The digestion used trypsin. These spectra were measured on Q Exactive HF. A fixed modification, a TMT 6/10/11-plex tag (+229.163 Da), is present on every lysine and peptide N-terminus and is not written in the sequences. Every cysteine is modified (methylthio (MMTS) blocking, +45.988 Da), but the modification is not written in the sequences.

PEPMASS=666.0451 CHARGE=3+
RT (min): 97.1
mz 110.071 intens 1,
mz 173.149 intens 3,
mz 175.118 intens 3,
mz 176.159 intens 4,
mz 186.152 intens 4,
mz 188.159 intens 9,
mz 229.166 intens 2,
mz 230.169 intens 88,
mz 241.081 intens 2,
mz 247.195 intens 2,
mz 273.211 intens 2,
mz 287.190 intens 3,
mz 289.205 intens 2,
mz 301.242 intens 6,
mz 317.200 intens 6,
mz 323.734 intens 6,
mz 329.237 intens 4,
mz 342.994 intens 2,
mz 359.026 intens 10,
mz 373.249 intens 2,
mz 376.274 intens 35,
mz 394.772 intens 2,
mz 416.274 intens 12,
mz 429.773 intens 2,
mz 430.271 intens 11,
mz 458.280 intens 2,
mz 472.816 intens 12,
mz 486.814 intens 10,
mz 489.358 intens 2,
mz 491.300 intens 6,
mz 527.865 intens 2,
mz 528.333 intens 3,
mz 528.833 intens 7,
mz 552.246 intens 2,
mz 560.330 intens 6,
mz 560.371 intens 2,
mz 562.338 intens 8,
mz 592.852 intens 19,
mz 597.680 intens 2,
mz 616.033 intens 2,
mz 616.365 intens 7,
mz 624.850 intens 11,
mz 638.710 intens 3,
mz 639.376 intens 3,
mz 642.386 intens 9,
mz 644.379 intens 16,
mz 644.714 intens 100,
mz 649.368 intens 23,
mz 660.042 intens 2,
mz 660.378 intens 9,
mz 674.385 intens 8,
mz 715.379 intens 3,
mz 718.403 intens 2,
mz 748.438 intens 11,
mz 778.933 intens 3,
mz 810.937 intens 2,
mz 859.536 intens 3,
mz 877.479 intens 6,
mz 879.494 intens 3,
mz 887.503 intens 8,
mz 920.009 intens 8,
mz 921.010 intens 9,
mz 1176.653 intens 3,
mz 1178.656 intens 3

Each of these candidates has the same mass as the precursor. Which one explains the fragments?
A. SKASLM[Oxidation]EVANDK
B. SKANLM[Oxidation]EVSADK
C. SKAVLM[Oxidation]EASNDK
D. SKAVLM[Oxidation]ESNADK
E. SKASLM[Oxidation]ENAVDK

Choose B, SKANLM[Oxidation]EVSADK. Totals of matched b and y ions: 5 for A, 15 for B, 5 for C, 6 for D and 5 for E.

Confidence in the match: 0.99
Assignments:
cleaved tag 230.17
a1 289.21
b1 317.20
b3++ 373.25
y1 376.27
b4++ 430.27
b5++ 486.81
y2 491.30
b6++ 560.33
y3 562.34
b7++ 624.85
precursor-CH4SO+++ 644.71
y4 649.37
precursor-H2O+++ 660.04
b8++ 674.39
y5 748.44
b11++ 810.94
b4 859.54
y6 877.48